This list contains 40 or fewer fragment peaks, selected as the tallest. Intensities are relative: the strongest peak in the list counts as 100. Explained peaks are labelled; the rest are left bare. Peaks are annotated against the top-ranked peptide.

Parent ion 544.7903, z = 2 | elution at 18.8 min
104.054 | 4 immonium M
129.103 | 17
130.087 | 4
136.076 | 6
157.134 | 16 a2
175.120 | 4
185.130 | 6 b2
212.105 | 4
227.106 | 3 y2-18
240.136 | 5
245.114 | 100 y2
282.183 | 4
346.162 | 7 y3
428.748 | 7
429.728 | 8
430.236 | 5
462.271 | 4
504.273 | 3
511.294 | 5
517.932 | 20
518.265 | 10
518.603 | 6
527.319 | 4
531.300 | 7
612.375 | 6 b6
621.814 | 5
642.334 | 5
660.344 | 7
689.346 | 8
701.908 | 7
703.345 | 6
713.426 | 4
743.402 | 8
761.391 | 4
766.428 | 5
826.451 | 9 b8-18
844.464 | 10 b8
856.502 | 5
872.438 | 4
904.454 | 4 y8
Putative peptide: AIEKGLMTPE (fair)
Observed mass: 1087.566 Da

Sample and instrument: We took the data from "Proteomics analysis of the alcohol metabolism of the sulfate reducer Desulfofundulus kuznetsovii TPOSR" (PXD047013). Species sampled: Desulfofundulus sp. TPOSR. Recorded for this sample: strain: TPOSR (DSM 110707); genome: GCF_011393055.1; material: cells; time: mid-exponential phase. Protease used: trypsin. Instrument = Orbitrap Exploris 480; fragmentation = HCD.